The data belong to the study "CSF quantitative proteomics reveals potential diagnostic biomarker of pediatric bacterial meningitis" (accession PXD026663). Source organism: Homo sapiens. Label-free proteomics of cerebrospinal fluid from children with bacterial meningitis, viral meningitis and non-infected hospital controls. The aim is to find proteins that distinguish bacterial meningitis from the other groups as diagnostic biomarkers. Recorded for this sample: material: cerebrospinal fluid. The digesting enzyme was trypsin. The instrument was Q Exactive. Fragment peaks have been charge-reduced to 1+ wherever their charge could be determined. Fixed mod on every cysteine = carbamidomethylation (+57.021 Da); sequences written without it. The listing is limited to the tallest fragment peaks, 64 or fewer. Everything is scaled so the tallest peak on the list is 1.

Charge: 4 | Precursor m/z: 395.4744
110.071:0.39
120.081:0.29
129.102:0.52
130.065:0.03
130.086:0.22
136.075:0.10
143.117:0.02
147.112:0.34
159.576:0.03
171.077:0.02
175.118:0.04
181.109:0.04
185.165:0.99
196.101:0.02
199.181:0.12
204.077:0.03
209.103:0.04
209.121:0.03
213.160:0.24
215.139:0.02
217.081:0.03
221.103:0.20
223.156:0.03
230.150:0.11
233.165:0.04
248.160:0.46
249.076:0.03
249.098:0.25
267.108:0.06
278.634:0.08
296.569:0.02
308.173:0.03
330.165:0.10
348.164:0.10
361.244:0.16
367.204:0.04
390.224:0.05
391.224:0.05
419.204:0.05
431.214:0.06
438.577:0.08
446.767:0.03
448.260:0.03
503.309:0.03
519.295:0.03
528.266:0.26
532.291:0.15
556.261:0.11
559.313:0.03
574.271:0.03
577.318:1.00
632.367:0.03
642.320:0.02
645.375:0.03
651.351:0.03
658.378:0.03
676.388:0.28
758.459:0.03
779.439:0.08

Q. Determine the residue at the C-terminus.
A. Lysine [K].

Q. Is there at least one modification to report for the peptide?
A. None to report.

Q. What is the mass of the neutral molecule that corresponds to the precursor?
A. It comes to 1577.868 Da, via (m/z − 1.00728) × 4.

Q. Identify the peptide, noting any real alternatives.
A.
1) EHVAHLLFLRDTK | high

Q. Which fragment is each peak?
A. {"y1 +K": 147.112, "y2 +T": 248.160, "y4 +RD": 519.295, "y5 +L": 632.367, "y6 +F": 779.439, "y6^2": 390.224, "y7^2 +L": 446.767, "y8^2 +L": 503.309, "b2 +EH": 267.108, "b5 +VAH": 574.271, "y1-H2O": 129.102, "y1-NH3": 130.086, "y2-H2O": 230.150, "y5-NH3^2": 308.173, "b2-H2O": 249.098, "b3-H2O": 348.164, "b4-H2O": 419.204, "b5-H2O": 556.261, "b5-H2O^2": 278.634, "internal FLRD": 532.291, "immonium H": 110.071, "immonium F": 120.081}

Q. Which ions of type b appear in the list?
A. b2 and b5.

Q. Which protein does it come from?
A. Alpha-1-acid glycoprotein 2 (ORM2, P19652), residues 114 to 126.

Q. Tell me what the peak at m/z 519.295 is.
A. For m/z 519.295, the assignment is y4: the last 4 residues (RDTK), charge 1+.

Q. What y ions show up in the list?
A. y1, y2, y4, y5, y6, y7 and y8.